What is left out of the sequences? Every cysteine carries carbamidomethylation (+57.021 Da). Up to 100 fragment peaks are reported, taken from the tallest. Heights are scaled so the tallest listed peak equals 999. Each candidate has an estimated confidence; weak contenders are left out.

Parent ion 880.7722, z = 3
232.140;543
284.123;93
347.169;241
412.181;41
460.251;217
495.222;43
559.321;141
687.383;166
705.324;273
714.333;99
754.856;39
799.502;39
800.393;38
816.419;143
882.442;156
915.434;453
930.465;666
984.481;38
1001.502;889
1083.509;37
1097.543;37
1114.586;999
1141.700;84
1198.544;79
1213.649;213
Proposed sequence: KNGTVNWDPADQTVLANEQVIDGR
How sure: 99%
Could also be: none found
Mods: none | Elemental formula: C112H178N34O40 | Intensity explained: 94% | Backbone bonds with an ion: 14 of 23 | Protein: Leucine--tRNA ligase (leuS, Q88DN1) | Location: 152-175 | Taxon: Pseudomonas putida | Neutral mass: 2639.295 Da | Order not shown by the fragments: K1-W7, P9-A10, Q12-T13, G23-R24
Fragment assignments: 1114.586 y10 | 1001.502 y9 | 930.465 y8 | 232.140 y2 | 915.434 b8 | 705.324 b13-H2O²⁺ | 347.169 y3 | 460.251 y4 | 1213.649 y11 | 687.383 y6 | 816.419 y7 | 559.321 y5 | 714.333 b13²⁺ | 284.123 DPA internal | 1198.544 b11 | 412.181 PADQ internal | 754.856 b14-H2O²⁺ | 800.393 b7 | 984.481 y9-NH3 | 1083.509 b10 | 1097.543 y10-NH3

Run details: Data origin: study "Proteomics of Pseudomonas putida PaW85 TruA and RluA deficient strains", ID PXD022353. This one is from Pseudomonas putida KT2440. Recorded for this sample: strain: PaW85 (KT2440 isogenic); material: whole cells; genotype: truA deletion; medium: M9 glucose + casamino acids; time: mid-log phase. The enzyme used for digestion was trypsin. The data come from LTQ Orbitrap XL.